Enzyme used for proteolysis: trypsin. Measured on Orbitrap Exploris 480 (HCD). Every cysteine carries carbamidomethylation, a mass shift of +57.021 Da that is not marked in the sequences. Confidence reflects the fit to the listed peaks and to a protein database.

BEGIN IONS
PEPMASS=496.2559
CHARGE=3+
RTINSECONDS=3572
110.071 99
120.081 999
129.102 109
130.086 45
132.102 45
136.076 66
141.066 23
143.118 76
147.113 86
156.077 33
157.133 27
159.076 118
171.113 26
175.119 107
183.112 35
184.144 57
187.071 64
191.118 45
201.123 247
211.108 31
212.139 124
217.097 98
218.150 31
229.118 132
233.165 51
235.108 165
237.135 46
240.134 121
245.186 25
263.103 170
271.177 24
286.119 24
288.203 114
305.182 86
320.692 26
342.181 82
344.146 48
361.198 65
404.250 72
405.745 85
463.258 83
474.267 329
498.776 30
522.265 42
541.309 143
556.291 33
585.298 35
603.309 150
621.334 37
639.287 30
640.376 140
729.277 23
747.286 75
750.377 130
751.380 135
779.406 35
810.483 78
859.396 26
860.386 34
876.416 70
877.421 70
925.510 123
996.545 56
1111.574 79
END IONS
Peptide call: FDIDAN(deam)GIVHVSAK, probability 0.99
Modified residues: deamidation on N6; Precursor error: -0.3 ppm; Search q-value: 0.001; Measured neutral mass: 1485.746 Da
Explained peaks: 120.081 [imm F]; 201.123 [y2-NH3]; 263.103 [b2]; 235.108 [a2]; 541.309 [y5]; 640.376 [y6]; 229.118 [internal DI]; 925.510 [y9]; 159.076 [internal SA]; 129.102 [y1-H2O]; 110.071 [imm H]; 147.113 [y1]; 305.182 [y3]; 405.745 [y8^2]; 463.258 [y9^2]; 1111.574 [y11]; 810.483 [y8]; 143.118 [internal GI-CO]; 404.250 [y4]; 187.071 [internal DA]; 996.545 [y10]; 344.146 [internal DID]; 237.135 [internal VH]; 130.086 [y1-NH3]; 556.291 [y11^2]; 218.150 [y2]; 498.776 [y10^2]; 320.692 [y6^2]; 171.113 [internal GI]; 141.066 [internal SA-H2O]